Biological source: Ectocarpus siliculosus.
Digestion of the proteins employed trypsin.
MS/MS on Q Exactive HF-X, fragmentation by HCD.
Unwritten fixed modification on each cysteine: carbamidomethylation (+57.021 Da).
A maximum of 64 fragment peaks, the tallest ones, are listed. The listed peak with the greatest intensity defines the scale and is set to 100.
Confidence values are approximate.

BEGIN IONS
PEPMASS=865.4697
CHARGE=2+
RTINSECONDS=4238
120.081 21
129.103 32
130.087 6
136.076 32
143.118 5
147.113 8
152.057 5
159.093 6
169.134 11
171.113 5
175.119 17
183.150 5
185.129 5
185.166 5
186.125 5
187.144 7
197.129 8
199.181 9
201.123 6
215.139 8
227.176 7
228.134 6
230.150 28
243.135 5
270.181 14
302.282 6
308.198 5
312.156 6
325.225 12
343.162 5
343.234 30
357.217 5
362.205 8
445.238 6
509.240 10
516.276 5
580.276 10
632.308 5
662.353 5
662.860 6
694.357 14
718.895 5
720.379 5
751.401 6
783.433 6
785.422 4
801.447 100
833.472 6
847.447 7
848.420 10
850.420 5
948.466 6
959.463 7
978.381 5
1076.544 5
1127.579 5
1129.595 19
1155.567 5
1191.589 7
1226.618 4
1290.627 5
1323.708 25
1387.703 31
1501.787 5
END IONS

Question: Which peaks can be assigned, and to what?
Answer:
159.093  imm W
175.119  y1
230.150  b2
312.156  int(PVD)
325.225  b3-H2O
343.162  int(VDQ)
343.234  b3
662.353  y11-CH4SO²⁺
662.860  y11-CH4SO²⁺ 13C
694.357  y11²⁺
720.379  y5
833.472  p-CH4SO²⁺
1076.544  y8
1127.579  y9-CH4SO
1191.589  y9
1323.708  y11-CH4SO
1387.703  y11

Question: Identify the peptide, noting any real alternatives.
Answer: TKLPVDQVEWLVM[Oxidation]R
Confidence: confident

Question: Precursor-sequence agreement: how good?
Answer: The mass error is +0.9 ppm, as the calculated m/z is 865.4689.

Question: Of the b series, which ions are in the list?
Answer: b2 and b3.

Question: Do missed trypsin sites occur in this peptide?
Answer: The count is 1, after K2.